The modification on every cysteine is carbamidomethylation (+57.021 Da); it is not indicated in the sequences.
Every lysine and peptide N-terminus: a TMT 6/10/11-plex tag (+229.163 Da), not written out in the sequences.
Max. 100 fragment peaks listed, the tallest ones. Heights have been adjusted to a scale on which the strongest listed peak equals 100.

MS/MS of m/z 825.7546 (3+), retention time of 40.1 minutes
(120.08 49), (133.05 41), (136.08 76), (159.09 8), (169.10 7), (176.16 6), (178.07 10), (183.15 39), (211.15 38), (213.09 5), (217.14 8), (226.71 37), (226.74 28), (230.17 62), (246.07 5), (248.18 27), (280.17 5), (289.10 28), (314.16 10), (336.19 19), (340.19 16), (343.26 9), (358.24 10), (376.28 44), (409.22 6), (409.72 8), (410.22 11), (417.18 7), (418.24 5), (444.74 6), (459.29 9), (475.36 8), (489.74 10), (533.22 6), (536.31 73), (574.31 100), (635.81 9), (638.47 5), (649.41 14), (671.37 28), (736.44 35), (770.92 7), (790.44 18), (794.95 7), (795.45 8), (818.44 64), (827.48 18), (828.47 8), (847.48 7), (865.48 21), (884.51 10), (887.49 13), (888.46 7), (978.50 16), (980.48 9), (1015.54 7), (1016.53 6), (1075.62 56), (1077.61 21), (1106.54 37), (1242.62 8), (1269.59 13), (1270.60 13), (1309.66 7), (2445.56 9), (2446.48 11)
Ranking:
  QTDPFCQYMPLESICK, 99%
Chemical formula: C103[13C]8H173N23[15N]2O32S3
Mass error: +14.9 ppm
Intensity explained: 69%
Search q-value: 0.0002
Species: Arabidopsis thaliana
Observed mass: 2474.242 Da
Order not fixed by the main ion series: P10-L11
Assignments:
immonium F: 120.08
immonium C(cam): 133.05
immonium Y: 136.08
internal-PL-CO: 183.15
internal-PL: 211.15
internal-DP: 213.09
whole tag: 230.17
internal-CQ: 289.10
internal-PLE: 340.19
b1+: 358.24
y1+: 376.28
b2+: 459.29
internal-PFCQ: 533.22
y2+: 536.31
b3+: 574.31
y3+: 649.41
b4+: 671.37
y4+: 736.44
a5+: 790.44
b5+: 818.44
y5-H2O+: 847.48
y5+: 865.48
b6+: 978.50
y7+: 1075.62
b7+: 1106.54
b8+: 1269.59
b8+ isotope: 1270.60

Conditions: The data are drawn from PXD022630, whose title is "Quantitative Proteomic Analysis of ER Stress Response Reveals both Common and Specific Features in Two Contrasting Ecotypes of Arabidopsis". Sample: Arabidopsis thaliana. Conditions of this sample: material: whole seedlings. Proteins were cut into peptides with trypsin. The spectra come from Q Exactive, and fragmentation was by HCD.